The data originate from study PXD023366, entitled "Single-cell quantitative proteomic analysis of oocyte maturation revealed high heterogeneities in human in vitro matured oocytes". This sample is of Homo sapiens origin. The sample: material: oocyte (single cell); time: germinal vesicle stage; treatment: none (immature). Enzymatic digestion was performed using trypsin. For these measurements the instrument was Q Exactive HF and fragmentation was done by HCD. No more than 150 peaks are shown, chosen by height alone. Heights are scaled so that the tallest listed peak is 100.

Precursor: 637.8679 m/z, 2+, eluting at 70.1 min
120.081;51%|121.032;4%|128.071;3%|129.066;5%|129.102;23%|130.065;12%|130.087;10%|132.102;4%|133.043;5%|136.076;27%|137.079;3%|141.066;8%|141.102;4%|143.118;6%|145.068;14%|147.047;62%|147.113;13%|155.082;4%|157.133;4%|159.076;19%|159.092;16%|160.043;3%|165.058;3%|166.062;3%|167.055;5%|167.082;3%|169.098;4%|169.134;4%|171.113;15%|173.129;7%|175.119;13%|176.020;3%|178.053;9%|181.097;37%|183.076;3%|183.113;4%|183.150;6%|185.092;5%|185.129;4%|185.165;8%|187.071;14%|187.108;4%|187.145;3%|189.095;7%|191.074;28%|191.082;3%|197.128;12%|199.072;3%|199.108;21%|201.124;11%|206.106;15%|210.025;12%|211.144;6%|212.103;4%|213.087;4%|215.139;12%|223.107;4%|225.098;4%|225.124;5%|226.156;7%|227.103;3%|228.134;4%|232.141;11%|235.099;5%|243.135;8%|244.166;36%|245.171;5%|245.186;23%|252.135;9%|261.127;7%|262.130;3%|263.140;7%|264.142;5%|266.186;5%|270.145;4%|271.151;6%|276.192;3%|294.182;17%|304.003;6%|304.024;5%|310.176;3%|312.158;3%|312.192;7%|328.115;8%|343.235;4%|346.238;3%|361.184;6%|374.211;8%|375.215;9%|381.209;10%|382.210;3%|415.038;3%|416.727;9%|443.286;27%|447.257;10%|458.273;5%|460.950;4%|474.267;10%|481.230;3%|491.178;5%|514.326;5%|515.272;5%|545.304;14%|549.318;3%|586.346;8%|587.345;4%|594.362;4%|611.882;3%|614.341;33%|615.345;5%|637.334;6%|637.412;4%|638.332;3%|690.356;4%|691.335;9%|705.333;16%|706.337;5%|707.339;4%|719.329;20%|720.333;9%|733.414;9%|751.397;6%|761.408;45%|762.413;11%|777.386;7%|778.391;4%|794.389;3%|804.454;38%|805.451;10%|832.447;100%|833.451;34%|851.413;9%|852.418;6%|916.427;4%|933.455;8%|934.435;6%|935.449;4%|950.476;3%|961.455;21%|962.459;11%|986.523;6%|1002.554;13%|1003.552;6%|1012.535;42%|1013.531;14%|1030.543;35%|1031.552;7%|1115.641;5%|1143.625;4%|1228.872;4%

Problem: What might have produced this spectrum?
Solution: RNPFVFAPTLL, probability 99%

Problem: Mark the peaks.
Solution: 132.10 y(1) +L, 245.19 y(2) +L, 346.24 y(3) +T, 443.29 y(4) +P, 514.33 y(5) +A, 271.15 b(2) +RN, 515.27 b(4) +PF, 614.34 b(5) +V, 761.41 b(6) +F, 381.21 b(6) 2+, 832.45 b(7) +A, 416.73 b(7) 2+, 1030.54 b(9) +PT, 1143.63 b(10) +L, 1012.54 b(9)-H2O, 586.35 a(5), 733.41 a(6), 804.45 a(7), 1002.55 a(9), 1115.64 a(10), 252.14 internal-APT-H2O, 270.15 internal-APT, 294.18 internal-PTL-H2O, 312.19 internal-PTL, 120.08 imm F, 587.35 a(5) M+1, 615.35 b(5) M+1, 762.41 b(6) M+1, 805.45 a(7) M+1, 833.45 b(7) M+1, 1003.55 a(9) M+1, 1013.53 b(9)-H2O M+1, 1031.55 b(9) M+1

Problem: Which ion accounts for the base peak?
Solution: m/z 832.447: b(7), the first 7 residues (RNPFVFA), charge 1+.

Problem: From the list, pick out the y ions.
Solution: y1, y2, y3, y4 and y5.

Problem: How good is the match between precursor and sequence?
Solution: The expected m/z is 637.8664, making the error +2.3 ppm.

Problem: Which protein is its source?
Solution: Afamin (AFM, P43652), residues 169 to 179.